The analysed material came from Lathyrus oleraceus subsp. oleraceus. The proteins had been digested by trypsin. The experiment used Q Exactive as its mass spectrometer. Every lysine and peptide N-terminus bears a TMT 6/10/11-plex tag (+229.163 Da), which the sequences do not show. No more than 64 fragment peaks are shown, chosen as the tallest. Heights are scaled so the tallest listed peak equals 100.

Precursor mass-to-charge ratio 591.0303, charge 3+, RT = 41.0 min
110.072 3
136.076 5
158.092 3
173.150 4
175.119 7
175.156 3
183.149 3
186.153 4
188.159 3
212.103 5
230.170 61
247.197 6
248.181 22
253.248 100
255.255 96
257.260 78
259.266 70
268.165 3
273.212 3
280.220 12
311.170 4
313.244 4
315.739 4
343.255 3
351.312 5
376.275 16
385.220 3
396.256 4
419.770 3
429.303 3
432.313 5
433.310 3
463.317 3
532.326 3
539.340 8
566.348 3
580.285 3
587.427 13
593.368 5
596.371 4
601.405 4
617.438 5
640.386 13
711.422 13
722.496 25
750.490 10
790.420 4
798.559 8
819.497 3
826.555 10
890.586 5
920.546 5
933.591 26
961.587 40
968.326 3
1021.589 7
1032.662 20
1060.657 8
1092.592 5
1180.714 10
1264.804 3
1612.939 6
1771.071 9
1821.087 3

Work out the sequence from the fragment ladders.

Precursor at m/z 591.0303 and 3+, hence neutral mass 1770.069 Da.

y series read C-terminus first; origin at water plus a proton (19.018):
y1 376.275: +357.257 = K(+229.16)
y2 539.340: +163.065 = Y
y3 640.386: +101.046 = T
y4 711.422: +71.036 = A
y ion 1021.589: +310.167 = unidentified residues
Subtract the last y ion from the whole peptide (MH+): 749.49 = tentatively K(+229.16) + Y, after taking off the terminal +229.16, order unknown

Beginning at a proton (1.007), read the b ions from the N-terminus:
b1 587.427: +586.420 = K(+229.16) with the terminal +229.16
b2 750.490: +163.063 = Y
b4 961.587: +211.097 = tentatively N + P, order unknown
b5 1060.657: +99.070 = V

What the steps support is KY[211.097]VATYK; they leave the rest open.

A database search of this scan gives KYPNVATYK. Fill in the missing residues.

The gap of 211.097 is PN, calculated 211.096.
Calculated mass 1770.065 Da; observed 1770.069 Da.

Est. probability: 99%
Assignments:
376.28  y1
539.34  y2
640.39  y3
711.42  y4
1021.59  y7
587.43  b1
750.49  b2
961.59  b4
1060.66  b5
566.35  b6++
722.50  a2
933.59  a4
1032.66  a5
1771.07  precursor
136.08  imm(Y)
230.17  cleaved tag